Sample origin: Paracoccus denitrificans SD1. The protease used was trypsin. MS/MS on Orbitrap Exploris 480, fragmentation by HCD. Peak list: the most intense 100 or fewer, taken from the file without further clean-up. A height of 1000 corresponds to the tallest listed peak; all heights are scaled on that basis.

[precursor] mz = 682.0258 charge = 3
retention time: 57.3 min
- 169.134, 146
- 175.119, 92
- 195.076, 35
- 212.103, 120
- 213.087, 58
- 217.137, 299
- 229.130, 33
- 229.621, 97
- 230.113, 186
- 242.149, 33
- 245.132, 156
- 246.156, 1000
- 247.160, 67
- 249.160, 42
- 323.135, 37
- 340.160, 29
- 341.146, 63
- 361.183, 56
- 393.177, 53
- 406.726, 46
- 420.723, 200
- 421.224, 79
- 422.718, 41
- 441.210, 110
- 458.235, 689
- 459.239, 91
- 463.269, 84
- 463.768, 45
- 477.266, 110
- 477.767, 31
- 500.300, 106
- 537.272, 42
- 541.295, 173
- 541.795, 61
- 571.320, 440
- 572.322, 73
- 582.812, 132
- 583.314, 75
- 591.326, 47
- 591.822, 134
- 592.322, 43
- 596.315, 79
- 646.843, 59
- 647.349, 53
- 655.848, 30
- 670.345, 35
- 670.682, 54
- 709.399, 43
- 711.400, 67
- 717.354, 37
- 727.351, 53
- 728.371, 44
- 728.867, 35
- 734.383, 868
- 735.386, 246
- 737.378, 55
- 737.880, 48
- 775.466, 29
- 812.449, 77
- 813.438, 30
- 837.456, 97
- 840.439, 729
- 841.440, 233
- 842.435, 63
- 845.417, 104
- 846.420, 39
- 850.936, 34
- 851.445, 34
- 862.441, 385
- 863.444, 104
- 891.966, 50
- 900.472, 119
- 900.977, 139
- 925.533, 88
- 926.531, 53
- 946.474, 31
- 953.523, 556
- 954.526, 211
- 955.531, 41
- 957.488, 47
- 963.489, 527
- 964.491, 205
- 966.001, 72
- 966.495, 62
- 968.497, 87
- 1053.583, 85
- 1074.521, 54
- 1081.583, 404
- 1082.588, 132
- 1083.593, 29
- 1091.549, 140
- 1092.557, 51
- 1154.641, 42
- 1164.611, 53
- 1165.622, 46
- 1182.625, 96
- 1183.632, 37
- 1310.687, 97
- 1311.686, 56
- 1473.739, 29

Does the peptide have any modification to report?
No, nothing to report.

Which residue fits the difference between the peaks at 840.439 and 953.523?
The spacing comes out at 113.084. That corresponds to leucine or isoleucine (L/I), residue mass 113.084.

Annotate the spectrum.
175.119 is y1 | 246.156 is y2 | 361.183 is y3 | 458.235 is y4 | 229.621 is y4^2 | 571.320 is y5 | 734.383 is y6 | 862.441 is y7 | 963.489 is y8 | 1091.549 is y9 | 850.936 is y14^2 | 900.472 is y15^2 | 966.001 is y16^2 | 245.132 is b2 | 500.300 is b4 | 711.400 is b6 | 840.439 is b7 | 420.723 is b7^2 | 953.523 is b8 | 477.266 is b8^2 | 1081.583 is b9 | 541.295 is b9^2 | 1182.625 is b10 | 591.822 is b10^2 | 1310.687 is b11 | 655.848 is b11^2 | 1473.739 is b12 | 737.378 is b12^2 | 229.130 is y2-NH3 | 441.210 is y4-NH3 | 717.354 is y6-NH3 | 845.417 is y7-NH3 | 422.718 is y7-H2O^2 | 1074.521 is y9-NH3 | 537.272 is y9-H2O^2 | 891.966 is y15-NH3^2 | 957.488 is y16-NH3^2 | 1164.611 is b10-H2O | 582.812 is b10-H2O^2 | 646.843 is b11-H2O^2 | 728.371 is b12-H2O^2 | 217.137 is a2 | 812.449 is a7 | 925.533 is a8 | 1053.583 is a9 | 1154.641 is a10 | 212.103 is internal PN | 213.087 is internal PD | 230.113 is internal QT | 242.149 is internal LQ | 323.135 is internal PNE-H2O | 341.146 is internal PNE | 393.177 is internal TQY | 247.160 is y2 13C | 421.224 is b7^2 13C | 459.239 is y4 13C | 477.767 is b8^2 13C | 541.795 is b9^2 13C | 572.322 is y5 13C | 583.314 is b10-H2O^2 13C | 592.322 is b10^2 13C | 647.349 is b11-H2O^2 13C | 728.867 is b12-H2O^2 13C | 735.386 is y6 13C | 737.880 is b12^2 13C | 841.440 is b7 13C | 846.420 is y7-NH3 13C | 851.445 is y14^2 13C | 863.444 is y7 13C | 900.977 is y15^2 13C | 926.531 is a8 13C | 954.526 is b8 13C | 955.531 is b8 13C2 | 964.491 is y8 13C | 966.495 is y16^2 13C | 1082.588 is b9 13C | 1083.593 is b9 13C2 | 1092.557 is y9 13C | 1165.622 is b10-H2O 13C | 1183.632 is b10 13C | 1311.686 is b11 13C

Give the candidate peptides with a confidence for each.
1. IMVRPNELQTQYLPDAR | near certain